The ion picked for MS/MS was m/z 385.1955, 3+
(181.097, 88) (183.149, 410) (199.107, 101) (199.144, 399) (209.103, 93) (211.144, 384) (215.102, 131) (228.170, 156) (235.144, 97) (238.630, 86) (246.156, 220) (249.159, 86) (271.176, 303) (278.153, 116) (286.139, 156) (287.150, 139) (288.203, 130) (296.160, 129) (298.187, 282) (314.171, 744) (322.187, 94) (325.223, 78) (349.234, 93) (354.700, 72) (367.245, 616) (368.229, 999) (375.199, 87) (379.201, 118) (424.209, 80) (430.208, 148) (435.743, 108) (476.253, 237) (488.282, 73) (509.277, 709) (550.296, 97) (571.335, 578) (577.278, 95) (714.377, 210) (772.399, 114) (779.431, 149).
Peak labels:
y(2)	278.153
y(3)	379.201
y(4)	476.253
y(4)^2	238.630
b(3)	430.208
b(4)	577.278
y(3)-H2O^2	181.097
Peptide call: KWDFTPTMK (confidence 0.90)
Formula: C54H80N12O14S; Calculated mass: 1152.5638 Da; Intensity explained: 10%; Cleavages seen: 5 of 8; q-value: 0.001; Protein: V-type proton ATPase catalytic subunit A (CTHT_0027860, G0S792); Position in protein: 331-339

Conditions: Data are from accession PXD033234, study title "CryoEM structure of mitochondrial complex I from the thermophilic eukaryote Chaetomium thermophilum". The biological material was derived from Thermochaetoides thermophila. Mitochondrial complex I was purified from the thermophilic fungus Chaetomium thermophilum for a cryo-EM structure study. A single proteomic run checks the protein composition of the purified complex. Conditions of this sample: material: purified mitochondrial complex I. Digested with trypsin. Spectra from Orbitrap Fusion Lumos, fragmentation method HCD.